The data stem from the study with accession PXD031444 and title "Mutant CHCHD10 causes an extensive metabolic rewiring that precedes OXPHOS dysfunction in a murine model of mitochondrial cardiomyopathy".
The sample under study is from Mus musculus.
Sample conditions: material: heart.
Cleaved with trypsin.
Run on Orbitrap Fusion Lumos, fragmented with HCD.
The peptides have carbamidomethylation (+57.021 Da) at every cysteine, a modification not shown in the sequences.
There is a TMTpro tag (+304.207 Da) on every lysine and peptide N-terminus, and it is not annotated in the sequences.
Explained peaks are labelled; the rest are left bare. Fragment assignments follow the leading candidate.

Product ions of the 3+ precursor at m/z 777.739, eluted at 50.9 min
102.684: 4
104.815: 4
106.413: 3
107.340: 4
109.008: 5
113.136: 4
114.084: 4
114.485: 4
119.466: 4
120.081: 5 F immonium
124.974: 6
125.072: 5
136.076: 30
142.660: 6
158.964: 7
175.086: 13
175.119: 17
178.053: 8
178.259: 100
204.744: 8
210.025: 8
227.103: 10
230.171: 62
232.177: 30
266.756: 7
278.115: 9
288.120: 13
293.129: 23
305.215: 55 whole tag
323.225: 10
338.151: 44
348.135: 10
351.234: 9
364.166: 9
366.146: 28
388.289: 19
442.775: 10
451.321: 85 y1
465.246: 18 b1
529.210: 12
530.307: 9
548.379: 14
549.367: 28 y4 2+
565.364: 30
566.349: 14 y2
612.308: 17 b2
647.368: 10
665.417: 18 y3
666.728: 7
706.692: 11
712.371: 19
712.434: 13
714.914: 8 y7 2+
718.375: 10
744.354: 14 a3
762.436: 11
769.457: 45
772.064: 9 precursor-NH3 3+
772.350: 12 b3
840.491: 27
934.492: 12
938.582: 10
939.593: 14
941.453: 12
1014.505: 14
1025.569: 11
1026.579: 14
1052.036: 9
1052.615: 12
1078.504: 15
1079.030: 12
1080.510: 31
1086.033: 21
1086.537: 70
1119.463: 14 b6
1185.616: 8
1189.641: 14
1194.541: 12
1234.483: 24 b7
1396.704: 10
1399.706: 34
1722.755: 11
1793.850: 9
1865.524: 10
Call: CFCMTDDKVDK - near certain, 99%
Formula: C81[13C]21H166N18[15N]6O30S3
Theoretical neutral mass: 2330.1890 Da
Cleavages seen: 9 of 10
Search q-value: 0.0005
From protein: Ankyrin-2 (Ank2, Q8C8R3)
Organism: Mus musculus